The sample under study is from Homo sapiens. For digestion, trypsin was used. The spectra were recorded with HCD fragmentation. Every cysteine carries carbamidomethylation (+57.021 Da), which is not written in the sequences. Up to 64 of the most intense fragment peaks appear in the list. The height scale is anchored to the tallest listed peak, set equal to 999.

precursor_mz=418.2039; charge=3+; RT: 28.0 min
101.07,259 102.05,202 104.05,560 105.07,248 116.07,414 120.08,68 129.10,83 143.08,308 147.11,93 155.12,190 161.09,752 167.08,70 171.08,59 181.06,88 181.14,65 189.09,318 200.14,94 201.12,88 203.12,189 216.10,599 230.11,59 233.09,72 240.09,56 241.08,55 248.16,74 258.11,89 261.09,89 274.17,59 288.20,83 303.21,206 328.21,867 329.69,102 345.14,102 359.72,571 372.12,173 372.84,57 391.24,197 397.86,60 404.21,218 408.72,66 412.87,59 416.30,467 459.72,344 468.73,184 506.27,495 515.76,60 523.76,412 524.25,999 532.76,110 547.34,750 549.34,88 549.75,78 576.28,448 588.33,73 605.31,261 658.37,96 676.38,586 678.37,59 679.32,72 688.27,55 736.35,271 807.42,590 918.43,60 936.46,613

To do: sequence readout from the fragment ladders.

The precursor is at m/z 418.2039, its charge is 3+, and its neutral mass is 1251.590 Da.

Starting from water plus a proton (19.018), the y series reads from the C-terminus:
y1 147.11: +128.09 = K
y2 303.21: +156.10 = R
y3 416.30: +113.09 = L/I
y4 547.34: +131.04 = M
y5 676.38: +129.04 = E
y6 807.42: +131.04 = M
y7 936.46: +129.04 = E
End of the y ladder to MH+: 316.14 = perhaps C(+57.02) + R (order unknown)

That gives <316.14>EMEMLRK; these steps do not settle the rest. Read L as L or I.

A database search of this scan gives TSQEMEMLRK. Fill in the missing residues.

- TSQ: calculated 316.138, observed 316.14
Whole peptide: calculated 1251.595 Da, measured 1251.590.

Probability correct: 99%
Fragment annotation:
147.11 → y1
303.21 → y2
416.30 → y3
547.34 → y4
274.17 → y4^2
676.38 → y5
807.42 → y6
404.21 → y6^2
936.46 → y7
468.73 → y7^2
532.76 → y8^2
576.28 → y9^2
189.09 → b2
129.10 → y1-H2O
200.14 → y3-NH3^2
658.37 → y5-H2O
329.69 → y5-H2O^2
523.76 → y8-H2O^2
524.25 → y8-NH3^2
171.08 → b2-H2O
161.09 → a2
216.10 → int(SQ)
230.11 → int(QE-CO)
233.09 → int(EM-CO)
258.11 → int(QE)
261.09 → int(EM)
345.14 → int(SQE)
101.07 → imm. Q
102.05 → imm. E
104.05 → imm. M